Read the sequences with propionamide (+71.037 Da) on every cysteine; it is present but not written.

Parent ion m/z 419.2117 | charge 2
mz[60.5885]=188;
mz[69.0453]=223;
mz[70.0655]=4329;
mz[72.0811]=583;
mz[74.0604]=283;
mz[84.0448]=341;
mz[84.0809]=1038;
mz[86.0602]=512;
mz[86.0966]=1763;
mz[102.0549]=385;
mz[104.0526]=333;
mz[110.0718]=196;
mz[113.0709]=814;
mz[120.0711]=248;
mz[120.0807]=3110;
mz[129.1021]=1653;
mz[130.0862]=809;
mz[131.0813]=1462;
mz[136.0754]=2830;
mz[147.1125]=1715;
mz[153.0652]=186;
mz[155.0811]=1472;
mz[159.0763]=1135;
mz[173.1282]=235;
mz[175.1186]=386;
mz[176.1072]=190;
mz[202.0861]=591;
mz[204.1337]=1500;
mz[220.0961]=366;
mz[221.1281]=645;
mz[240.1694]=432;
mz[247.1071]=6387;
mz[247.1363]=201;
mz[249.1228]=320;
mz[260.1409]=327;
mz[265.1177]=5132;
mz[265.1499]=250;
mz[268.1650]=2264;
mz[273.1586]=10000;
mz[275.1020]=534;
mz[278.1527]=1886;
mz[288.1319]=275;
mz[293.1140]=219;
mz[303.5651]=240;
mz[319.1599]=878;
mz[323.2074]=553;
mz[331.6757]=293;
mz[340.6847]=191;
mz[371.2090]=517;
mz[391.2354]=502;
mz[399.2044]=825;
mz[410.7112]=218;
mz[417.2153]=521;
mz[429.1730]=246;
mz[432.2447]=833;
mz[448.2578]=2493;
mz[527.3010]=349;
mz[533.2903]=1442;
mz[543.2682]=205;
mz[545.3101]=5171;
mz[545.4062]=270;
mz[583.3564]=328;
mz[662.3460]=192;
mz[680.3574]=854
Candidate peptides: {"EYPGLMK": "98%"}
Mods: none | Formula: C38H60N8O11S | Calculated monoisotopic mass: 836.4102 Da | Error: -1.6 ppm | Protein's organism: Bos taurus | Measured neutral mass: 836.409 Da | Order taken from the database: E1-Y2
Ions assigned: 147.1125 is y1; 278.1527 is y2; 391.2354 is y3; 448.2578 is y4; 545.3101 is y5; 273.1586 is y5^2+; 293.1140 is b2; 129.1021 is y1-H2O; 130.0862 is y1-NH3; 260.1409 is y2-H2O; 275.1020 is b2-H2O; 429.1730 is b4-H2O; 102.0549 is a1; 265.1177 is a2; 155.0811 is int PG; 268.1650 is int PGL; 399.2044 is int PGLM; 70.0655 is imm P; 84.0448 is imm E-H2O; 84.0809 is imm K-NH3; 86.0966 is imm L/I; 104.0526 is imm M; 136.0754 is imm Y
Probably co-isolated: GTFTLDGK (2+), giving 159.0763 is b2; 204.1337 is y2; 319.1599 is y3; 432.2447 is y4; 533.2903 is y5; 680.3574 is y6

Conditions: Species of origin: Bos taurus. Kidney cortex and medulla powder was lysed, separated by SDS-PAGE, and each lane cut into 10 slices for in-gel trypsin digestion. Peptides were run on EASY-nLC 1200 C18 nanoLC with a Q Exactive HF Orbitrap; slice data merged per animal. Conditions of this sample: strain: German Holstein; material: kidney cortex and medulla; medium: total mixed ration, 15% crude protein. The protein sample was treated with trypsin for digestion. Analysis was carried out on Q Exactive HF.